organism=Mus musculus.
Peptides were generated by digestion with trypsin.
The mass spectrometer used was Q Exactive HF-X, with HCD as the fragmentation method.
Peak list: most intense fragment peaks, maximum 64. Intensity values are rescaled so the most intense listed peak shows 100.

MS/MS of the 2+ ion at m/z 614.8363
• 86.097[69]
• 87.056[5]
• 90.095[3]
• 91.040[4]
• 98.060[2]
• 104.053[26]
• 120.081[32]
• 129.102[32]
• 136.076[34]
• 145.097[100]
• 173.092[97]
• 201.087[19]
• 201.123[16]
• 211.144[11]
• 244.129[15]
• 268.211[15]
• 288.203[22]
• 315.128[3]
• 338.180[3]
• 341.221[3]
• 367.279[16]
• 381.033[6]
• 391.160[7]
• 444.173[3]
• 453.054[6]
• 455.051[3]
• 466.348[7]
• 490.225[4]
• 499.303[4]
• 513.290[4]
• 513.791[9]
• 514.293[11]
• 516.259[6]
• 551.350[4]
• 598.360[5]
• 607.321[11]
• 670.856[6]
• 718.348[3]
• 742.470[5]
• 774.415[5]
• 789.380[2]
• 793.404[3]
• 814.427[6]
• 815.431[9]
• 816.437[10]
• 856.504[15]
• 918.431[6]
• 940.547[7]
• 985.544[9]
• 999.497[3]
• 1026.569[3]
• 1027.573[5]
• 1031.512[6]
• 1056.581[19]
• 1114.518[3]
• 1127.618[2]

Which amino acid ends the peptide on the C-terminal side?
K, that is, lysine.

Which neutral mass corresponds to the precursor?
From (m/z − 1.00728) × 2 we get 1227.658 Da.

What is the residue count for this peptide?
The peptide has 11 residues.

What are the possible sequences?
TAAENEFVVLK[+8.0142] (confidence 99%)

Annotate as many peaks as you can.
Imm-L/I (86.10) | Imm-N (87.06) | Imm-F (120.08) | a2 (145.10) | b2 (173.09) | int AE (201.09) | b3 (244.13) | y2 (268.21) | int AEN (315.13) | y3 (367.28) | int NEF (391.16) | int AENE (444.17) | y4 (466.35) | y7 (856.50) | y8 (985.54) | y9 (1056.58) | y10 (1127.62)

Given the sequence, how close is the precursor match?
The m/z calculates to 614.8368, so the error is -0.8 ppm.